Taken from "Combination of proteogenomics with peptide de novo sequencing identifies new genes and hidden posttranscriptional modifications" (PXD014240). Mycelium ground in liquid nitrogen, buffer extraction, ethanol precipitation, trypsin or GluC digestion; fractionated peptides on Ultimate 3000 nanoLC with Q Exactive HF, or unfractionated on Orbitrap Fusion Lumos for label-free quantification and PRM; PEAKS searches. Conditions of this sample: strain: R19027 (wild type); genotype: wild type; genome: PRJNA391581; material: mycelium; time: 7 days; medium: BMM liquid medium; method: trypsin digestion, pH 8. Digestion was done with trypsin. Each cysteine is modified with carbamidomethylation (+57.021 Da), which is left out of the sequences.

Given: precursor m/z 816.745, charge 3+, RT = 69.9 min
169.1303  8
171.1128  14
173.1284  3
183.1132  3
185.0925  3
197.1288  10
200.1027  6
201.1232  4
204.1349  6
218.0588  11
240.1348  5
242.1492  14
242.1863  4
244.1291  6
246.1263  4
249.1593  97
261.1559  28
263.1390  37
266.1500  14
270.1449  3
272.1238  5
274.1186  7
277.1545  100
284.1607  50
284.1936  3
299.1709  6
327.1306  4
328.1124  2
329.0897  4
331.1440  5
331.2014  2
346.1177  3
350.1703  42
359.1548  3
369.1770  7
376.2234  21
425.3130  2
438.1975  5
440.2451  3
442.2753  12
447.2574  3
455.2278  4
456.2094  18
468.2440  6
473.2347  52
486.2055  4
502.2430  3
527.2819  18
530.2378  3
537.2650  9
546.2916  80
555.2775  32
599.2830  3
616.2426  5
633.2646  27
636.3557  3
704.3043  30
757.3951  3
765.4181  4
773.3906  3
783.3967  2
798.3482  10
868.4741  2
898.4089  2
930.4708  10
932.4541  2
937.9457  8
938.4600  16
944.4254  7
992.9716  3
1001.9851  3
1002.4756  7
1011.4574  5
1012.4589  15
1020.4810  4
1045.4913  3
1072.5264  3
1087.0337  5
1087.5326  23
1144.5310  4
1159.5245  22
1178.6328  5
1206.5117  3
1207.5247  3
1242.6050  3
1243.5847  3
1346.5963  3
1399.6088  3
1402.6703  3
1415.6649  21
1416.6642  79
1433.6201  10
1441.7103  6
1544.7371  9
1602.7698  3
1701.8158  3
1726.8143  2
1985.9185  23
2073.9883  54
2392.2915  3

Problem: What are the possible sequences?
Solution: YLVAQGCIKPLCDLLACPDNK
Reliability: firm, 99%

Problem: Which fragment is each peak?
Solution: b2 277.1545, a2 249.1593, y4 473.2347, y6 704.3043, y2 261.1559, y5 633.2646, y12 1415.6649, b3 376.2234, y4-NH3 456.2094, y8 930.4708, int VAQ 299.1709, y2-NH3 244.1291, y5-NH3 616.2426, int GCI 331.1440, int PDN 327.1306, y4-H2O 455.2278, int PLCDL 599.2830, b4 447.2574, y9 1045.4913, y3-NH3 359.1548, y17-NH3++ 992.9716, int QGC 346.1177

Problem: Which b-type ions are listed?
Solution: b2, b3 and b4.

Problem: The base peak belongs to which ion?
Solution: m/z 277.1545 is due to b2, that is, the first 2 residues (YL), charge 1+.

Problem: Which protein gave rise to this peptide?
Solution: Importin subunit alpha (SMACR_03949, A0A8S9A354), residues 417 to 437.